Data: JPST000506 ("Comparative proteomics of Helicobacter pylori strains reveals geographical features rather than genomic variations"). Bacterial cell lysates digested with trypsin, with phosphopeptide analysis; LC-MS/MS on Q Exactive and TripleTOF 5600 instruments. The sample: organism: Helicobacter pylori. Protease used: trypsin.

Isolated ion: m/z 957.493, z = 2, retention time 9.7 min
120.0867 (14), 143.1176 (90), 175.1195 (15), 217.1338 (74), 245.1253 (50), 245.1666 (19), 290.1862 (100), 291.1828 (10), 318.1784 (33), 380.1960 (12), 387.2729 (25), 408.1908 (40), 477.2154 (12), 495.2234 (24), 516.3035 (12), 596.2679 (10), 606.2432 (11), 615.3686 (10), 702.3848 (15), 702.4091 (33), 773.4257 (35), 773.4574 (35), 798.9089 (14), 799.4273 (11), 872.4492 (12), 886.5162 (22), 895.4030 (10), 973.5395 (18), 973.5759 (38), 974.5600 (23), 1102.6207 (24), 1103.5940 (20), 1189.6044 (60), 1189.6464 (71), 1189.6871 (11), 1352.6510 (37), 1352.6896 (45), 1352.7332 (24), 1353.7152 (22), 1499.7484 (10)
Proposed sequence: [+57.0215]-IFPFYSESLASVEVLR
Confidence: 0.80
Competing matches: something unlisted, 0.20
Peak identities:
120.0867 14 none
143.1176 90 a1
175.1195 15 y1
217.1338 74 none
245.1253 50 none
245.1666 19 none
290.1862 100 a2
291.1828 10 none
318.1784 33 b2
380.1960 12 none
387.2729 25 y3
408.1908 40 internal PFY
477.2154 12 none
495.2234 24 internal PFYS
516.3035 12 none
596.2679 10 none
606.2432 11 none
615.3686 10 none
702.3848 15 none
702.4091 33 y6
773.4257 35 none
773.4574 35 y7
798.9089 14 y14++
799.4273 11 none
872.4492 12 y15++
886.5162 22 none
895.4030 10 none
973.5395 18 none
973.5759 38 y9
974.5600 23 none
1102.6207 24 y10
1103.5940 20 none
1189.6044 60 none
1189.6464 71 y11
1189.6871 11 none
1352.6510 37 none
1352.6896 45 y12
1352.7332 24 none
1353.7152 22 none
1499.7484 10 y13